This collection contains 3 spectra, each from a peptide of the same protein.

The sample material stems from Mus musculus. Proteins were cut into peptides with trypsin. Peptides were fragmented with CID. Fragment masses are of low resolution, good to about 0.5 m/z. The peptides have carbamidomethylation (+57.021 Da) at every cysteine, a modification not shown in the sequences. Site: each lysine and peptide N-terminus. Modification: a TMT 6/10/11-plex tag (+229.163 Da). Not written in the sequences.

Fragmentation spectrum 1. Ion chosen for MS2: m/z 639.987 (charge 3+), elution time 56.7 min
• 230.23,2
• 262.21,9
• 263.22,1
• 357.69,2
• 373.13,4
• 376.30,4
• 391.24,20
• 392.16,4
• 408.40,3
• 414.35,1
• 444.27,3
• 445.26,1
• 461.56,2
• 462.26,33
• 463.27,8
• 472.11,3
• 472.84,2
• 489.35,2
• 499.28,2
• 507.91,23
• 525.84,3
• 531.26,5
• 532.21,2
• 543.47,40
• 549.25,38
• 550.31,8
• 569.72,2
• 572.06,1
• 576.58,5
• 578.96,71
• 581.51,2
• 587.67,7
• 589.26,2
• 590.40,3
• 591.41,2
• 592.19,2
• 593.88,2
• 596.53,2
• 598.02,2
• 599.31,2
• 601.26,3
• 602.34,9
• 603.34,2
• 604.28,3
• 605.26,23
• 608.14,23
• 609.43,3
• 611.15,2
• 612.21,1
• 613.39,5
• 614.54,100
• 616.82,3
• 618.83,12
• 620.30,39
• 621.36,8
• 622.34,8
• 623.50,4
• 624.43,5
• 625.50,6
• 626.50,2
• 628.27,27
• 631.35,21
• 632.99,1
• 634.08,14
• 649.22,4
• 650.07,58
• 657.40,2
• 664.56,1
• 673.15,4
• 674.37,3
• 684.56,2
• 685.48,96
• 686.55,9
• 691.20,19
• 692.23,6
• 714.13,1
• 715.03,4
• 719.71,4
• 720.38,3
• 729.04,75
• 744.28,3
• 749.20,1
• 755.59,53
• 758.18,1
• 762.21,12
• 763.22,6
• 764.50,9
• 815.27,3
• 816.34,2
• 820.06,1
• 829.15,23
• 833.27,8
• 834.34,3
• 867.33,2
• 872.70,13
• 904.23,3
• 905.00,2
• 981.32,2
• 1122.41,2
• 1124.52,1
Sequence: QQEEAQAAAAAASAESR - very high, 99%
What each peak is: y2 (262.21) | y3 (391.24) | y3+i (392.16) | y4 (462.26) | y4+i (463.27) | b7^2 (507.91) | y5-H2O (531.26) | y5-H2O+i (532.21) | b8^2 (543.47) | y5 (549.25) | y5+i (550.31) | b9^2 (578.96) | y6-H2O (602.34) | b10-H2O^2 (605.26) | b10^2 (614.54) | y6 (620.30) | y6+i (621.36) | parent-H2O^3 (634.08) | b11^2 (650.07) | b12^2 (685.48) | y7 (691.20) | y7+i (692.23) | b13^2 (729.04) | b14-H2O^2 (755.59) | b14^2 (764.50) | b15^2 (829.15) | b16^2 (872.70)

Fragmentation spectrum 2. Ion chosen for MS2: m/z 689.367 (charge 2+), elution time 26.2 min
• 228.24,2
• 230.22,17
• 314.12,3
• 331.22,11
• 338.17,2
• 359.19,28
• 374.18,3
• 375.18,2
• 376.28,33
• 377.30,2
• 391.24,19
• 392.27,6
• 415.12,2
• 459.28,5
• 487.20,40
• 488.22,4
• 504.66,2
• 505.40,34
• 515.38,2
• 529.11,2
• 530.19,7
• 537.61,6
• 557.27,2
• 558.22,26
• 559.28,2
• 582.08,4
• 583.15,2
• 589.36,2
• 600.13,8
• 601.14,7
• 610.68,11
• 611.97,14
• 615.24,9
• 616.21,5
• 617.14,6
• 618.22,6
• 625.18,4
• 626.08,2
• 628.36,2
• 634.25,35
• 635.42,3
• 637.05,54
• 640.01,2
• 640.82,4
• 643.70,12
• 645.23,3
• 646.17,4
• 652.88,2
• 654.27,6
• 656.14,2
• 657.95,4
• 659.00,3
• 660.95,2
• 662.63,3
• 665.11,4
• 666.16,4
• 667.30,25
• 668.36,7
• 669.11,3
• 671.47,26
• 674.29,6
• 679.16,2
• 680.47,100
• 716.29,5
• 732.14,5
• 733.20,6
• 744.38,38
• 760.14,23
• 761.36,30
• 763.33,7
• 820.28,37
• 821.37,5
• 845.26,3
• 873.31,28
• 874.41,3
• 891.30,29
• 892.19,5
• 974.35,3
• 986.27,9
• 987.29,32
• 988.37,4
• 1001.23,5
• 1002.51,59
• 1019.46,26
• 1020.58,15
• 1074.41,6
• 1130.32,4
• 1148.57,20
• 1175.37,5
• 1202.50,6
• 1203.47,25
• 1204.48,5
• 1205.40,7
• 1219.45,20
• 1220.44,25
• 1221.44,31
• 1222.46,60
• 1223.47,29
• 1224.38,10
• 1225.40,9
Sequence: EQAGEEEK - very high, 99%
What each peak is: a1 (331.22) | b1 (359.19) | y1 (376.28) | y1+i (377.30) | a2 (459.28) | b2 (487.20) | y2 (505.40) | a3 (530.19) | b3 (558.22) | b3+i (559.28) | b4 (615.24) | y3 (634.25) | y3+i (635.42) | parent-H2O^2 (680.47) | b5 (744.38) | y4 (763.33) | y5 (820.28) | y5+i (821.37) | b6 (873.31) | y6 (891.30) | y6+i (892.19) | b7 (1002.51) | y7 (1019.46) | y7+i (1020.58)

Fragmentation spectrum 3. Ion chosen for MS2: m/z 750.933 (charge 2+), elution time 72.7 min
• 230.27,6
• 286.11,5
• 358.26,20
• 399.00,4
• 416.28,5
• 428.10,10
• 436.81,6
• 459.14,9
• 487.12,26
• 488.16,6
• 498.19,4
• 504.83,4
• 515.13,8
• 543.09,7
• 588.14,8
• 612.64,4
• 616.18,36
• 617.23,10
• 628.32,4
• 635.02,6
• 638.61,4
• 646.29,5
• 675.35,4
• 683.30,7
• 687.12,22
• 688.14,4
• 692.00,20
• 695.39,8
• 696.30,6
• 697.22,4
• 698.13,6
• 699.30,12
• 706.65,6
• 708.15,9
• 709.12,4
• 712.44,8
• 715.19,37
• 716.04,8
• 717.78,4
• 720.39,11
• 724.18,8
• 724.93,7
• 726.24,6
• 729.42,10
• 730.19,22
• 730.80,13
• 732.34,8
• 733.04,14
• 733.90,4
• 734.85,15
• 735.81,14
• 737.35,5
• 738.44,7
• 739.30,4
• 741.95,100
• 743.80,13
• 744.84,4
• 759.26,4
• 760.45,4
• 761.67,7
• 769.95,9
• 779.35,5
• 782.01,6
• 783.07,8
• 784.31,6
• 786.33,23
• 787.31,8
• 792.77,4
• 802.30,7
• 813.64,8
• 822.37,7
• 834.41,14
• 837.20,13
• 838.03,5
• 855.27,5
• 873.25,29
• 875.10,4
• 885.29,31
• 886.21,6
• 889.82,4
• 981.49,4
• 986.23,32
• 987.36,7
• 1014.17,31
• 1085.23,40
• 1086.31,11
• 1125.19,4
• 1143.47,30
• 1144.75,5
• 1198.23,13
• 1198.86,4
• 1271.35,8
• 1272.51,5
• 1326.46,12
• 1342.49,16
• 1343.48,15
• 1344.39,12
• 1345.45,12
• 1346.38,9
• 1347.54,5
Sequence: QEEVSAIVIQR - very high, 99%
What each peak is: b1 (358.26) | y3-NH3 (399.00) | a2 (459.14) | b2 (487.12) | b2+i (488.16) | y4-NH3 (498.19) | y4 (515.13) | a3 (588.14) | b3 (616.18) | b3+i (617.23) | y5 (628.32) | a4 (687.12) | b4-NH3 (698.13) | y6 (699.30) | b4 (715.19) | b4+i (716.04) | parent-H2O^2 (741.95) | y7 (786.33) | y7+i (787.31) | b5 (802.30) | b6-H2O (855.27) | b6 (873.25) | y8 (885.29) | y8+i (886.21) | b7 (986.23) | b7+i (987.36) | y9 (1014.17) | b8 (1085.23) | b8+i (1086.31) | y10 (1143.47) | b10 (1326.46)

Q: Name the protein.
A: Sodium channel protein type 2 subunit alpha (Scn2a, B1AWN6).